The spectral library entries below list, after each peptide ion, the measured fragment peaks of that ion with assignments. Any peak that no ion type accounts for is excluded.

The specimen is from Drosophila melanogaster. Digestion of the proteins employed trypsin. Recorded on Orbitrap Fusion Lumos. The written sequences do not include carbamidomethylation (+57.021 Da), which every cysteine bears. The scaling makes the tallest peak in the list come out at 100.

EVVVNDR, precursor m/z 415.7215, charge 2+
102.054 : 2 "a1"
171.149 : 12 "VV-28 internal"
175.118 : 19 "y1"
199.143 : 5 "VV internal"
201.123 : 38 "a2"
211.107 : 6 "b2-18"
229.118 : 10 "b2"
273.120 : 2 "y2-17"
290.145 : 5 "y2"
301.665 : 2 "y5(2+)"
310.175 : 7 "b3-18"
387.161 : 10 "y3-17"
404.188 : 58 "y3"
486.228 : 5 "y4-17"
503.255 : 94 "y4"
585.292 : 2 "y5-17"
602.322 : 100 "y5"
683.380 : 6 "y6-18"
684.365 : 6 "y6-17"
701.387 : 4 "y6"
How sure: firm, 99%

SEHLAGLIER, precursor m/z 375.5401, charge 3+
110.071 : 12 "H immonium"
129.066 : 6 "AG internal"
175.118 : 38 "y1"
251.150 : 8 "HL internal"
286.152 : 9 "y2-18"
287.135 : 12 "y2-17"
304.161 : 84 "y2"
336.131 : 12 "b3-18"
354.140 : 55 "b3"
417.245 : 100 "y3"
439.233 : 8 "a4"
467.226 : 20 "b4"
530.328 : 7 "y4"
538.265 : 9 "b5"
567.287 : 11 "a6"
587.351 : 20 "y5"
595.285 : 57 "b6"
658.385 : 10 "y6"
708.372 : 7 "b7"
771.482 : 6 "y7"
How sure: firm, 99%

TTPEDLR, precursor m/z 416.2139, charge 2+
175.109 : 14 "a2"
199.106 : 2 "TP internal"
201.124 : 1 "DL-28 internal"
203.101 : 8 "b2"
227.102 : 2 "PE internal"
229.116 : 1 "DL internal"
288.202 : 30 "y2"
342.129 : 5 "PED internal"
403.229 : 8 "y3"
514.258 : 1 "y4-18"
532.270 : 16 "y4"
629.323 : 100 "y5"
How sure: good, 95%

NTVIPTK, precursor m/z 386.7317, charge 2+
86.096 : 5 "L/I immonium"
87.055 : 4 "a1"
129.102 : 5 "y1-18"
130.086 : 4 "y1-17"
147.112 : 10 "y1"
171.112 : 3 "PT-28 internal"
188.102 : 12 "a2"
198.087 : 4 "b2-18"
199.107 : 6 "PT internal"
216.097 : 6 "b2"
230.150 : 3 "y2-18"
248.160 : 11 "y2"
297.155 : 6 "b3-18"
298.142 : 4 "b3-17"
327.202 : 8 "y3-18"
345.213 : 100 "y3"
440.285 : 4 "y4-18"
458.296 : 38 "y4"
557.363 : 12 "y5"
658.408 : 3 "y6"
How sure: firm, 99%

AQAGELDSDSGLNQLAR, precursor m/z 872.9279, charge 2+
183.076 : 12 "b2-17"
200.102 : 28 "b2"
246.158 : 16 "y2"
258.105 : 13 "AGE internal"
371.188 : 11 "AGEL internal"
457.203 : 16 "b5"
601.332 : 16 "y5"
858.482 : 35 "y8"
973.486 : 30 "y9"
1060.521 : 60 "y10"
1175.552 : 100 "y11"
1288.631 : 73 "y12"
1417.657 : 24 "y13"
1474.707 : 63 "y14"
1545.734 : 65 "y15"
How sure: firm, 99%

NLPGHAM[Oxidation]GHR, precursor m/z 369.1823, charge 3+
110.071 : 38 "H immonium"
175.119 : 34 "y1"
200.139 : 100 "a2"
292.139 : 21 "PGH internal"
359.180 : 28 "y7-64(2+)"
391.181 : 29 "y7(2+)"
523.276 : 84 "y5-64"
587.270 : 41 "y5"
660.331 : 53 "y6-64"
717.354 : 24 "y7-64"
724.334 : 77 "y6"
814.405 : 78 "y8-64"
878.403 : 89 "y8"
How sure: firm, 99%